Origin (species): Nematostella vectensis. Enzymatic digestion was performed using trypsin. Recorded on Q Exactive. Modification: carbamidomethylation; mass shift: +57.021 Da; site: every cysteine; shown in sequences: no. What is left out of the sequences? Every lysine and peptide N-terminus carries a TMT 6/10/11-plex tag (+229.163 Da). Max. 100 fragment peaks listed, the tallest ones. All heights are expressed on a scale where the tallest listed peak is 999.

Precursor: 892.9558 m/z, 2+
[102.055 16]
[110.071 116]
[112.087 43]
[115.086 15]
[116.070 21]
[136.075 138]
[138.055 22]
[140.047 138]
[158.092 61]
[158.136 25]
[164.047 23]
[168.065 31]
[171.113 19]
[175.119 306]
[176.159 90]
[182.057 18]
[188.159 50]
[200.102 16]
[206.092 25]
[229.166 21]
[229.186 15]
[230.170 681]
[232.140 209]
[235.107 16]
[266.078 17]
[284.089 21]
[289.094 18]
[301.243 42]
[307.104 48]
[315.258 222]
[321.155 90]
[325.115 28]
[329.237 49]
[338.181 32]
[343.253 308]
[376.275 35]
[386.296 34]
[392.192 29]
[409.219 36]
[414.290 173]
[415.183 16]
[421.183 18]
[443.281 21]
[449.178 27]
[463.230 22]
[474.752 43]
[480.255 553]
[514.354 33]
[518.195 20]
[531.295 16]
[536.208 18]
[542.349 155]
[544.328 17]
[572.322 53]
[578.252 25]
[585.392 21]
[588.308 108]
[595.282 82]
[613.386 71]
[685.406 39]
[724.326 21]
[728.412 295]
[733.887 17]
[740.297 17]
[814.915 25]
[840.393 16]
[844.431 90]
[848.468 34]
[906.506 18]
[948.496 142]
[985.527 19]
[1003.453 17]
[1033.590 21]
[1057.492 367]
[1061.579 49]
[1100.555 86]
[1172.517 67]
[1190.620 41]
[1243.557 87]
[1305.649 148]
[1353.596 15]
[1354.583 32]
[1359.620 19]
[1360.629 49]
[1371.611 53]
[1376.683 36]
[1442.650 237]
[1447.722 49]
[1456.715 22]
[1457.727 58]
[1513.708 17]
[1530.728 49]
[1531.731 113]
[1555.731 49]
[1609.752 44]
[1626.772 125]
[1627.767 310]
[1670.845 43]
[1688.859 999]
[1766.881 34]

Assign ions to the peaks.
175.12: y1 +R, 338.18: y2 +Y, 409.22: y3 +A, 480.26: y4 +A, 595.28: y5 +D, 724.33: y6 +E, 1057.49: y9 +YGL, 1172.52: y10 +D, 1243.56: y11 +A, 1371.61: y12 +Q, 1442.65: y13 +A, 343.25: b1 +I, 414.29: b2 +A, 542.35: b3 +Q, 613.39: b4 +A, 728.41: b5 +D, 948.50: b7 +YG, 1061.58: b8 +L, 1190.62: b9 +E, 1305.65: b10 +D, 1376.68: b11 +A, 1447.72: b12 +A, 158.09: y1-NH3, 321.16: y2-NH3, 392.19: y3-NH3, 463.23: y4-NH3, 578.25: y5-NH3, 1353.60: y12-H2O, 1354.58: y12-NH3, 315.26: a1, 386.30: a2, 514.35: a3, 585.39: a4, 1033.59: a8, 171.11: int GL, 200.10: int AQ, 235.11: int AY, 415.18: int GLED, 102.06: imm. E, 112.09: imm. R-NH3, 136.08: imm. Y, 230.17: whole tag

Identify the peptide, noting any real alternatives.
IAQADYGLEDAAYR (confident)

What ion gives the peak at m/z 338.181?
The peak at m/z 338.181 is y2: the last 2 residues (YR), charge 1+.

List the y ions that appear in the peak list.
y1, y2, y3, y4, y5, y6, y9, y10, y11, y12 and y13.

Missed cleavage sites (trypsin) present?
None.